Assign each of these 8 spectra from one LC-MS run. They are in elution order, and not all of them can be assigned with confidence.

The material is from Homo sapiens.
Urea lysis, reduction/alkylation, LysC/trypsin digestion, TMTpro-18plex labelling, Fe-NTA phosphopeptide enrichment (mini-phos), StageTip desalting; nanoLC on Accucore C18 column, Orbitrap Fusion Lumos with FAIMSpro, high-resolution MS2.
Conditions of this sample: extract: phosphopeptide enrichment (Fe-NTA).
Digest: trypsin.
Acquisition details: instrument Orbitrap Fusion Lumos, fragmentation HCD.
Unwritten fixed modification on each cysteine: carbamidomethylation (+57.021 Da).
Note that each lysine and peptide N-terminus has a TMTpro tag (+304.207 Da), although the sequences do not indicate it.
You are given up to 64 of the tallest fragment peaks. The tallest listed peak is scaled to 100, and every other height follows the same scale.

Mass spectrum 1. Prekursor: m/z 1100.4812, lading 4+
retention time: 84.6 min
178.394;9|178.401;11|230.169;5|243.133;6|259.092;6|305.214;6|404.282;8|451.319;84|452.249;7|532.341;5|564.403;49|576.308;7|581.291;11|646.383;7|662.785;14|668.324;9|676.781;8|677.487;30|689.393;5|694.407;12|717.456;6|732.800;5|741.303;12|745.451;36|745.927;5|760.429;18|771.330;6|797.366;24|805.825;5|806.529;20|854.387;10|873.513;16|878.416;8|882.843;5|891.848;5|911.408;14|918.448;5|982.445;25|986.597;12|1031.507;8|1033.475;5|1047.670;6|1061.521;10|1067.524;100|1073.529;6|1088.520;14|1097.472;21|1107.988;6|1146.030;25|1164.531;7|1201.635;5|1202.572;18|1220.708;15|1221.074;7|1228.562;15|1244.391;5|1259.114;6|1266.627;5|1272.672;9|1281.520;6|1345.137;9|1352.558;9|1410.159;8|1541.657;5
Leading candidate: MES(ph)EGGADDSAEEGDLLDDDDNEDRGDDQLELIK (tentative) or MESEGGADDS(ph)AEEGDLLDDDDNEDRGDDQLELIK (doubtful)
These differ only in where the modification sits.
Fragment assignments, assuming the first:
305.21 tag ion
451.32 y_1
564.40 y_2
677.49 y_3
745.93 y_10(2+)
806.53 y_4
1047.67 y_6
1088.52 y_16-18(2+)
1146.03 y_17-18(2+)
1202.57 y_18-18(2+)
1259.11 y_19-18(2+)
1345.14 y_21-18(2+)
1410.16 y_22-17(2+)

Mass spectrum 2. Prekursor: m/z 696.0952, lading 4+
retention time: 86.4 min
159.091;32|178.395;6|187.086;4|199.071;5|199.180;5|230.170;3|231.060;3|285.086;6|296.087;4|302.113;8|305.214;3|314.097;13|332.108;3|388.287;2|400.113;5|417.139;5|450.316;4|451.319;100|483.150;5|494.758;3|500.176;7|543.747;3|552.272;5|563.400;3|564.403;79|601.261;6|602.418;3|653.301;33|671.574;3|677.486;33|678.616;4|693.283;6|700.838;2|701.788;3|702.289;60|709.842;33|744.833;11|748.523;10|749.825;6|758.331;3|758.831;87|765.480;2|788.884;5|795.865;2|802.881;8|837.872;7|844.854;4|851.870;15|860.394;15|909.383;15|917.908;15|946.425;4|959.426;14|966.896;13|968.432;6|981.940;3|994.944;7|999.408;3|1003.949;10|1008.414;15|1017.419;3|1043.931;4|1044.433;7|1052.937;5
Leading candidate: RGTGQS(ph)DDSDIWDDTALIK (fairly confident) or RGT(ph)GQSDDSDIWDDTALIK (doubtful)
These differ only in where the modification sits.
Fragment assignments, assuming the first:
159.09 imm. W
231.06 DD internal
302.11 WD internal
305.21 tag ion
314.10 DDT-18 internal
332.11 DDT internal
417.14 WDD internal
451.32 y_1
494.76 b_7-98(2+)
543.75 b_7(2+)
552.27 b_8-98(2+)
564.40 y_2
601.26 b_8(2+)
653.30 b_10-98(2+)
677.49 y_3
693.28 b_10-18(2+)
702.29 b_10(2+)
709.84 b_11-98(2+)
748.52 y_4
749.83 b_11-18(2+)
758.83 b_11(2+)
802.88 b_12-98(2+)
851.87 b_12(2+)
860.39 b_13-98(2+)
909.38 b_13(2+)
917.91 b_14-98(2+)
966.90 b_14(2+)
968.43 b_15-98(2+)
1003.95 b_16-98(2+)
1008.41 b_15-18(2+)
1017.42 b_15(2+)
1043.93 b_16-18(2+)
1044.43 b_16-17(2+)
1052.94 b_16(2+)

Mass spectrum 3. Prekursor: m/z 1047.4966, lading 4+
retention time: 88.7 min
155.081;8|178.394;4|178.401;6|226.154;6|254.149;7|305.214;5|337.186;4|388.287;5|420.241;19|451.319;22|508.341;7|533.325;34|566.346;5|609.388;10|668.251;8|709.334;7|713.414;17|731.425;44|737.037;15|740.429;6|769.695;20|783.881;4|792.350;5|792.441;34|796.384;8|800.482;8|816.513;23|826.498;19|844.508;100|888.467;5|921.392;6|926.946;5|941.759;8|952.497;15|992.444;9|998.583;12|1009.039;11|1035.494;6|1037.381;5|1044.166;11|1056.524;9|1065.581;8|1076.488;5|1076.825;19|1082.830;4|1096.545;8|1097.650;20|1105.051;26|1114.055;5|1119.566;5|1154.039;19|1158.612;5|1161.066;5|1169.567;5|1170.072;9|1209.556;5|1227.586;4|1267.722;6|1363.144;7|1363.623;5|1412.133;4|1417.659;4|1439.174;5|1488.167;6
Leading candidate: DLPTIPGVTS(ph)PSSDEPPMEASQSHLRNS(ph)PEDK (tentative) or DLPTIPGVTS(ph)PSSDEPPMEASQS(ph)HLRNSPEDK (doubtful) or DLPTIPGVTSPSS(ph)DEPPMEASQSHLRNS(ph)PEDK (doubtful) or DLPTIPGVTSPS(ph)SDEPPMEASQSHLRNS(ph)PEDK (doubtful)
These differ only in where the modification sits.
Fragment assignments, assuming the first:
155.08 PG internal
254.15 PGV internal
305.21 tag ion
420.24 b_1
451.32 y_1
533.33 b_2
566.35 y_2
713.41 b_4-18
731.43 b_4
769.70 y_17(3+)
783.88 y_10(2+)
792.44 y_4
816.51 a_5
826.50 b_5-18
844.51 b_5
926.95 y_13(2+)
998.58 b_7
1056.52 y_16-98(2+)
1097.65 b_8
1105.05 y_17-98(2+)
1154.04 y_17(2+)
1169.57 y_18-98(2+)
1170.07 y_18-98(2+) iso1
1209.56 y_18-18(2+)
1267.72 b_10-98

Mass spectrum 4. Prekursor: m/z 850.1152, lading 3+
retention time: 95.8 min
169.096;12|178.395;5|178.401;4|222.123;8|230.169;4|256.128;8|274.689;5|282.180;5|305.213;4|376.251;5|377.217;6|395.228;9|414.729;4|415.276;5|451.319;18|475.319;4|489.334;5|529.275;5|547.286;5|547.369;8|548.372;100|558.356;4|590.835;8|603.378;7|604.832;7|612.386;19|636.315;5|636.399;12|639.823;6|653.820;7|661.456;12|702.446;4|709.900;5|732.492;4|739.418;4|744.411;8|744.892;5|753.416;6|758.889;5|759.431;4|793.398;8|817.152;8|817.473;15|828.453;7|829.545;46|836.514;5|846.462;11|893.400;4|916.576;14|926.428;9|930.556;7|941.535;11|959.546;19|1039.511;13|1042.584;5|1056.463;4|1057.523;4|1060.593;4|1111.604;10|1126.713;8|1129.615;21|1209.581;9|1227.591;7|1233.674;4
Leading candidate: ALS(ph)SGGSITS(ph)PPLSPALPK (tentative) or ALSS(ph)GGSITS(ph)PPLSPALPK (doubtful) or ALSSGGS(ph)ITS(ph)PPLSPALPK (doubtful)
These differ only in where the modification sits.
Fragment assignments, assuming the first:
169.10 PA internal
256.13 SPA internal
274.69 y_2(2+)
282.18 PAL internal
305.21 tag ion
376.25 b_1
395.23 PPLS internal
415.28 y_5(2+)
451.32 y_1
489.33 b_2
548.37 y_2
558.36 b_3-98
603.38 y_9-18(2+)
612.39 y_9(2+)
661.46 y_3
732.49 y_4
759.43 b_6-98
829.55 y_5
846.46 y_13(2+)
916.58 y_6
926.43 b_7-18
959.55 b_8-98
1039.51 b_8-18
1057.52 b_8
1060.59 b_9-98
1126.71 y_8
1227.59 b_10-98

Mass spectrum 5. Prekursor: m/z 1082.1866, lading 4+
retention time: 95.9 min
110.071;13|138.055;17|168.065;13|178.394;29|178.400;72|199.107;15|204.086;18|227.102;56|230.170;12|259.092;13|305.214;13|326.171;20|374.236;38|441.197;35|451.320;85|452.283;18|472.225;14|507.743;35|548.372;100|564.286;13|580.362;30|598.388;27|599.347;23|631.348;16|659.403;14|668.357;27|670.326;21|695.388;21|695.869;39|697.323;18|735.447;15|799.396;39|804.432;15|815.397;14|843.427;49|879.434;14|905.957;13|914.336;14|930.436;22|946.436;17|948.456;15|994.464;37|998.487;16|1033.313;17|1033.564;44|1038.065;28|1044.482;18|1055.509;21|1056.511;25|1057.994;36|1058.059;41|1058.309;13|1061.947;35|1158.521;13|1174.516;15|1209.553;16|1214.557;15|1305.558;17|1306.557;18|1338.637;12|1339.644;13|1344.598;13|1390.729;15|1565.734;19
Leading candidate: FSEMMNNM(ox)GGDEDVDLPEVDGADDDSQDS(ph)DDEK (fairly confident)
Fragment assignments:
305.21 tag ion
326.17 DLP internal
441.20 PEVD internal
451.32 y_1
452.28 b_1
580.36 y_2
668.36 b_3
695.39 y_3
799.40 b_4
879.43 y_5-98
930.44 b_5
994.46 y_6-98
1044.48 b_6
1061.95 y_17-98(2+)
1158.52 b_7
1209.55 y_8-98
1305.56 b_8
1306.56 b_8 iso1

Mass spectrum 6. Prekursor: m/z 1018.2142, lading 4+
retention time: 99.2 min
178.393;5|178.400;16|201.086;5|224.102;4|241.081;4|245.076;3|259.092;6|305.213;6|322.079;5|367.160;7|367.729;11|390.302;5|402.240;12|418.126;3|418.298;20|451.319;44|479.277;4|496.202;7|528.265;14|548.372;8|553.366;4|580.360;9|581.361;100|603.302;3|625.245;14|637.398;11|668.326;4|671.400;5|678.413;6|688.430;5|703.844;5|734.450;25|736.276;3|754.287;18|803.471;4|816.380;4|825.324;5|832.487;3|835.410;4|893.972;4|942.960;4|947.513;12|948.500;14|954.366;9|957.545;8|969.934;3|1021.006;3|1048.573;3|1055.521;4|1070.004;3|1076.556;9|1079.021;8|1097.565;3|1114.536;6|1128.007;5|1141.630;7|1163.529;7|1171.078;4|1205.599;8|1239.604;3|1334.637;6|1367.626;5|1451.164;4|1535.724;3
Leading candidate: LYPPGDEEEAELADSSGLYHEGS(ph)PSPGS(ph)PWK (fairly confident)
Fragment assignments:
201.09 EA internal
241.08 EE-18 internal
245.08 DE internal
259.09 EE internal
305.21 tag ion
322.08 GS(ph)P internal
367.16 PPGD internal
367.73 y_3(2+)
390.30 a_1
402.24 y_4-98(2+)
418.30 b_1
451.32 y_1
479.28 y_6-98(2+)
496.20 PPGDE internal
528.27 y_6(2+)
553.37 a_2
581.36 b_2
625.25 PPGDEE internal
637.40 y_2
678.41 b_3
734.45 y_3
803.47 y_4-98
816.38 y_12-98(2+)
832.49 b_5
947.51 b_6
957.55 y_6-98
1055.52 y_6
1070.00 y_17-98(2+)
1076.56 b_7
1141.63 y_8-98
1205.60 b_8
1239.60 y_8
1334.64 b_9

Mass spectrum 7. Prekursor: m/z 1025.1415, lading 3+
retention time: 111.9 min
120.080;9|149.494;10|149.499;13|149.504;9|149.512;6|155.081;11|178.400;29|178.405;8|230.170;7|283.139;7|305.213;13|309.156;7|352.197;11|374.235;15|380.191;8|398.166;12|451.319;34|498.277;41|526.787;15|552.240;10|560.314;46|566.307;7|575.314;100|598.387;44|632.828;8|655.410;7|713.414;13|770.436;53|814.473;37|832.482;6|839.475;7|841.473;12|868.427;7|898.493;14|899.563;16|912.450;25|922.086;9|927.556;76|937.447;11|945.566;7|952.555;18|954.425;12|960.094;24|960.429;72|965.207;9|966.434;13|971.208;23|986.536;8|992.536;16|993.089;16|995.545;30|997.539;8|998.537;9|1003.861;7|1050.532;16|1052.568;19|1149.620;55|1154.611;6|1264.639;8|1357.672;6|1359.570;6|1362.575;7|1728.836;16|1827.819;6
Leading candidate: S(ph)WPLS(ph)ISDSDSGLDPGPGAGDFK (fairly confident)
Fragment assignments:
120.08 imm. F
155.08 PG internal
283.14 GPGA internal
305.21 tag ion
309.16 PGPG internal
380.19 PGPGA internal
398.17 PGAGD internal
451.32 y_1
498.28 y_7(2+)
526.79 y_8(2+)
560.31 b_2-98
566.31 y_9-18(2+)
575.31 y_9(2+)
598.39 y_2
632.83 y_10(2+)
713.41 y_3
770.44 y_4
841.47 y_5
868.43 b_4
898.49 y_6
937.45 b_5-98
995.55 y_7
1050.53 b_6-98
1052.57 y_8
1149.62 y_9
1264.64 y_10

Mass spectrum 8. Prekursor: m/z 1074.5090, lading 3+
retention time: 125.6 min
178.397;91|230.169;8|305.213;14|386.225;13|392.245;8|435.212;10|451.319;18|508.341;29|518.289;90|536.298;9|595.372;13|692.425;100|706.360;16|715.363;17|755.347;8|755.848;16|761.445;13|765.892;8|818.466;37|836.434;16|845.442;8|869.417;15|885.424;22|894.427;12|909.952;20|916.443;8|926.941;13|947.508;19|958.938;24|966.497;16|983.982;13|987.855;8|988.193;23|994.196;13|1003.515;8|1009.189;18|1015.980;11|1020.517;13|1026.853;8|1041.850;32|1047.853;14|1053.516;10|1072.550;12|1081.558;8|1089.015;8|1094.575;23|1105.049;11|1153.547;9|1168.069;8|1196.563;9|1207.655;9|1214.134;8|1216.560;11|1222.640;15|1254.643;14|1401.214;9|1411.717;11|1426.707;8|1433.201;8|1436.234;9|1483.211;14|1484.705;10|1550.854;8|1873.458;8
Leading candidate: SGS(ph)PRPTEPTDFLM(ox)LFEGS(ph)PSGK (confident)
Fragment assignments:
305.21 tag ion
386.23 b_5-98(2+)
392.25 b_1
435.21 b_5(2+)
451.32 y_1
508.34 y_2
518.29 b_3-98
595.37 y_3
692.43 y_4
706.36 b_11-98(2+)
755.35 b_11(2+)
761.45 y_5-98
818.47 y_6-98
836.43 b_13-98(2+)
869.42 b_5
885.42 b_13(2+)
909.95 b_14-98(2+)
916.44 y_6
947.51 y_7-98
958.94 b_14(2+)
966.50 b_15-98(2+)
1041.85 precursor-98(3+)
1089.02 b_16(2+)
1094.58 y_8-98
1153.55 b_17(2+)
1196.56 b_8
1207.66 y_9-98
1216.56 b_19-98(2+)
1254.64 y_20-98(2+)
1411.72 b_11-98